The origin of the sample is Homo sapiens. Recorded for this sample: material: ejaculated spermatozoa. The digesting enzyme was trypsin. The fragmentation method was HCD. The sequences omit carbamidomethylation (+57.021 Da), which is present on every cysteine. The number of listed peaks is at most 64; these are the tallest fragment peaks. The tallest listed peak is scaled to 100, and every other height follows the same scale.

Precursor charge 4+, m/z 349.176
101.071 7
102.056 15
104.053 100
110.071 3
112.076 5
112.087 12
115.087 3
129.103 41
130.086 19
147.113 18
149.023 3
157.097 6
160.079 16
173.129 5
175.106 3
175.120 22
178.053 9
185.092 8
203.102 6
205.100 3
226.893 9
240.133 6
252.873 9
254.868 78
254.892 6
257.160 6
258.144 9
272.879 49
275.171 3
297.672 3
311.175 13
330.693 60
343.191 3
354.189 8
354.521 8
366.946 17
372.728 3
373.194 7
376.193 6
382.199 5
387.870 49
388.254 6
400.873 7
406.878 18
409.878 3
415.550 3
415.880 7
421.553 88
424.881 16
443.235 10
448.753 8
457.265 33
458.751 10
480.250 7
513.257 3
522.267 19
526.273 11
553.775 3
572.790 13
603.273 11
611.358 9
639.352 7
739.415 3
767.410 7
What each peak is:
y1	175.120
y5^2	330.693
y7^3	311.175
y8^3	354.189
y9^3	387.870
y10^3	421.553
y3-NH3	443.235
y8-NH3^2	522.267
y9-NH3^2	572.790
a2	205.100
imm. E	102.056
imm. M	104.053
imm. R-NH3	112.087
y8^3 isotope	354.521
Likeliest peptide: MTTERDSLRER
Match confidence: firm
Modifications: none | Molecular formula: C54H96N20O21S | Monoisotopic mass: 1392.6780 Da | From protein: Testis-specific gene 10 protein (TSGA10, Q9BZW7) | Location: 115-125 | Taxon: Homo sapiens